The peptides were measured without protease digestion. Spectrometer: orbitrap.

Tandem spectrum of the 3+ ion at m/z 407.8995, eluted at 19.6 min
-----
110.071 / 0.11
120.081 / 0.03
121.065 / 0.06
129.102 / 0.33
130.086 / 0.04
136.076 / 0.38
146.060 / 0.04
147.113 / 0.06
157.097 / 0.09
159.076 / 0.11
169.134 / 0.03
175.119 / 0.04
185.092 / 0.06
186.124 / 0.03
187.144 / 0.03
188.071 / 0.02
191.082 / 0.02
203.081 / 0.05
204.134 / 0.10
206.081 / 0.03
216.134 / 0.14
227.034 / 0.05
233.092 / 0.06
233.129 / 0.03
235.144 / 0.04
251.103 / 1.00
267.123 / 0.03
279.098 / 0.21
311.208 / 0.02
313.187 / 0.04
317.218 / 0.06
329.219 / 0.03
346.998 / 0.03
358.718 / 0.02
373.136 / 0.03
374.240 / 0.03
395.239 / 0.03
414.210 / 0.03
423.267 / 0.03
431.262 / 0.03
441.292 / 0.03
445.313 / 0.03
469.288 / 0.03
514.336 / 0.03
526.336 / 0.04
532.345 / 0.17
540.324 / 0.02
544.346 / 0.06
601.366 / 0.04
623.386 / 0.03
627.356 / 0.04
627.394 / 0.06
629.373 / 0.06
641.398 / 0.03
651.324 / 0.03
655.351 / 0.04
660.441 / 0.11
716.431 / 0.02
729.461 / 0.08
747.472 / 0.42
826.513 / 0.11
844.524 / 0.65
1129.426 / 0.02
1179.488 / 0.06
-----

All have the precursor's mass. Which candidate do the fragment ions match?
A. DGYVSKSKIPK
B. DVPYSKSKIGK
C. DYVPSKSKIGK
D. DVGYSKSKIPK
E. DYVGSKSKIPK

C, peptide DYVPSKSKIGK. Ion types: b and y; matched: 1 for A, 8 for B, 10 for C, 1 for D and 3 for E.

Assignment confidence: firm, 99%
Assigned peaks: y1-H2O = 129.102; y1-NH3 = 130.086; imm Y = 136.076; y1 = 147.113; internal PS-CO = 157.097; internal PS = 185.092; y2-H2O = 186.124; y2 = 204.134; internal SK = 216.134; a2 = 251.103; b2 = 279.098; internal SKI-H2O = 311.208; internal PSK = 313.187; y3 = 317.218; internal SKI = 329.219; y7++ = 374.240; internal SKSK = 431.262; y4 = 445.313; y5-H2O = 514.336; y5 = 532.345; internal PSKSKI = 641.398; y6 = 660.441; y7-H2O = 729.461; y7 = 747.472; y8-H2O = 826.513; y8 = 844.524